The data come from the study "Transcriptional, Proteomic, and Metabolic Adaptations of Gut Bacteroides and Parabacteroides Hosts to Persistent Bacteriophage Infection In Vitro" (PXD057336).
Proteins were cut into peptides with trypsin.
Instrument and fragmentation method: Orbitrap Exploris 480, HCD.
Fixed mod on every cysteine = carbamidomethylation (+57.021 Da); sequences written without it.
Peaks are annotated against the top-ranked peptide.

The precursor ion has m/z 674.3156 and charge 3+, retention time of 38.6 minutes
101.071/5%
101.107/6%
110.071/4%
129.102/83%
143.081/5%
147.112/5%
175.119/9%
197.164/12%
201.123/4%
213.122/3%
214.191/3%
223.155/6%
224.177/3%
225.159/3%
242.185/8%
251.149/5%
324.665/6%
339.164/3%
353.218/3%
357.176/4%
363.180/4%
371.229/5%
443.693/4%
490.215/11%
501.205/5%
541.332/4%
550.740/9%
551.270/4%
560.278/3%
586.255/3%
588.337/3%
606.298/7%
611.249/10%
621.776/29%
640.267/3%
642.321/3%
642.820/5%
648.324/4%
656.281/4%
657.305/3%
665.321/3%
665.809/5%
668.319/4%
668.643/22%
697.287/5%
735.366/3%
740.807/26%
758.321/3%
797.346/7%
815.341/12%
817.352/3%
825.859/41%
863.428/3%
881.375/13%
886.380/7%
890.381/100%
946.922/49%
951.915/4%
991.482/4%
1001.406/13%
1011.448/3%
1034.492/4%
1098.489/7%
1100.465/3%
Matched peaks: y16++ 890.38 | y17++ 946.92 | y15++ 825.86 | y13++ 740.81 | precursor-NH3+++ 668.64 | y16-H2O++ 881.38 | y8++ 490.22 | y1 175.12 | b2 242.19 | y14++ 797.35 | y5++ 324.67 | a1 101.11 | b3 371.23 | y12++ 697.29 | int. IS 201.12 | y5 648.32 | b5 541.33 | y3 363.18 | b2-H2O 224.18 | a2 214.19 | b2-NH3 225.16 | y11++ 640.27 | b3-H2O 353.22 | y15-NH3++ 817.35
Proposed peptide: KIEGISNANDESDREGMR
Probability: 99%
Monoisotopic mass: 2019.9280 Da
Error: -1.5 ppm
Share of listed intensity explained: 53%
Observed mass: 2019.925 Da
Stretches of unproven order: A8-D10, E11-D13, R14-E15, G16-M17
Likely interfering peptide: EVQQQM[Oxidation]AEQLK (2+), giving y1 147.11 | b3 357.18 | y5 588.34 | y6 735.37 | y7 863.43 | y8 991.48